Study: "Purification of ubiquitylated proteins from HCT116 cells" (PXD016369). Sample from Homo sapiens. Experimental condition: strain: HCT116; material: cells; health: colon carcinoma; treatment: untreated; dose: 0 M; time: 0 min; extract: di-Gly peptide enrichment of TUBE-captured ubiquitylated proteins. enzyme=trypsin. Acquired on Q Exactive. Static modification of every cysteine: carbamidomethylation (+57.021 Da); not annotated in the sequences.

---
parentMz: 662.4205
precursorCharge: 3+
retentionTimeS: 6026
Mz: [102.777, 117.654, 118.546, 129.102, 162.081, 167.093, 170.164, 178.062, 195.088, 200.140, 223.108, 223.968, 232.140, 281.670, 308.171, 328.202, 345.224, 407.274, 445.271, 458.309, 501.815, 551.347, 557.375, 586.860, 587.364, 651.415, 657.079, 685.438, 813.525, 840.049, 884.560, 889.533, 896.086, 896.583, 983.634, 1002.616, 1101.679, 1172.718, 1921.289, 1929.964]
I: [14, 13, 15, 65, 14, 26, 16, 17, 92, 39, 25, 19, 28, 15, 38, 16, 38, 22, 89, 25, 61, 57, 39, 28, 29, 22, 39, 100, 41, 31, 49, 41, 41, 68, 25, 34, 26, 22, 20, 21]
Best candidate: GHLLGRLAAIVAKQVLLGR (99%)
Modifications: none
Theoretical neutral mass: 1984.2422 Da
Mass error: -1.3 ppm
Matched intensity: 76%
Backbone bonds with an ion: 11 of 18
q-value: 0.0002
Observed mass: 1984.240 Da
Annotation:
a2: 167.093
b2: 195.088
int AK: 200.140
y2: 232.140
b3: 308.171
y3-NH3: 328.202
y3: 345.224
y7++: 407.274
b9++: 445.271
y4: 458.309
b10++: 501.815
b11++: 551.347
y5: 557.375
b12++: 586.860
b12++ isotope: 587.364
y6: 685.438
y7: 813.525
y8: 884.560
b9: 889.533
y17++: 896.086
y17++ isotope: 896.583
y9: 983.634
b10: 1002.616
b11: 1101.679
b12: 1172.718